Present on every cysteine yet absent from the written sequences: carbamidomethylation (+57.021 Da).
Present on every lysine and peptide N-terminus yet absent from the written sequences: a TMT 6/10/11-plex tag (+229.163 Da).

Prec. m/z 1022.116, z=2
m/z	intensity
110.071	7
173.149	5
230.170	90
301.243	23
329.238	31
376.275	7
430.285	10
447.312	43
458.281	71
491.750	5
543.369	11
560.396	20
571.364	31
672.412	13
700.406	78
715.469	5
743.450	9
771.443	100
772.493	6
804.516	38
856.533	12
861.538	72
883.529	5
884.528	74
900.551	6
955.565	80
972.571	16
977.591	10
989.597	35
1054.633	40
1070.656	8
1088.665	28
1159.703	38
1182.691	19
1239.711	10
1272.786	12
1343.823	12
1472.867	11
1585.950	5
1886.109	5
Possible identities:
- VEIEAIAVQGPFIKA 0.99
Modified residues: only the fixed ones
Calculated mass: 2042.2182 Da
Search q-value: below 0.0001
From protein: 2-iminobutanoate/2-iminopropanoate deaminase (Rida, P52760)
Location: 121-135
Organism: Mus musculus
Precursor neutral mass: 2042.217 Da
Stretches of unproven order: P11-F12
Peak assignments:
cleaved tag 230.17
a1 301.24
b1 329.24
a2 430.29
y2 447.31
b2 458.28
a3 543.37
y3 560.40
b3 571.36
y11^2 672.41
b4 700.41
int. PFIK 715.47
a5 743.45
b5 771.44
y5 804.52
a6 856.53
y6 861.54
b6 884.53
b7 955.57
y7-NH3 972.57
b14^2 977.59
y7 989.60
b8 1054.63
y8 1088.67
y9 1159.70
b9 1182.69
b10 1239.71
y10 1272.79
y11 1343.82
y12 1472.87
y13 1585.95

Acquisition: In terms of species, the sample is from Mus musculus. Recorded for this sample: strain: C57BL/6N; sex: male and female mixed in TMT set. Proteins were cut into peptides with trypsin. Fragmentation was carried out by HCD, with Orbitrap Exploris 240 as the instrument.